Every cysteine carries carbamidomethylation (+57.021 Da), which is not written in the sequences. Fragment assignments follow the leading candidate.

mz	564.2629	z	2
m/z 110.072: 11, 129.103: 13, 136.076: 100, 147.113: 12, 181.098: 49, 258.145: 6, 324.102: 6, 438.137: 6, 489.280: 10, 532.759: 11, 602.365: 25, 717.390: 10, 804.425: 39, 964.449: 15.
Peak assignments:
| m/z | ion |
|---|---|
| 129.10 | y_1-H2O |
| 136.08 | imm. Y |
| 147.11 | y_1 |
| 258.15 | y_2-H2O |
| 324.10 | b_2 |
| 489.28 | y_4 |
| 602.37 | y_5 |
| 717.39 | y_6 |
| 804.43 | y_7 |
| 964.45 | y_8 |
Proposed peptide: YCSDIGREK
How sure: 99%
Chemical formula: C46H74N14O17S
Calculated monoisotopic mass: 1126.5077 Da
Bonds covered: 6 of 8
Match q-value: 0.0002
From protein: Interferon-induced very large GTPase 1 (A0A3Q2GUH9)
Position in protein: 62-70
Species: Equus caballus
Order not shown by the fragments: G6-E8

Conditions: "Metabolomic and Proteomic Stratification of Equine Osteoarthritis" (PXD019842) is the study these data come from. The sample was obtained from Equus caballus. The sample: material: synovial fluid; extract: ProteoMiner depleted. enzyme=trypsin. The peptides were measured on Q Exactive.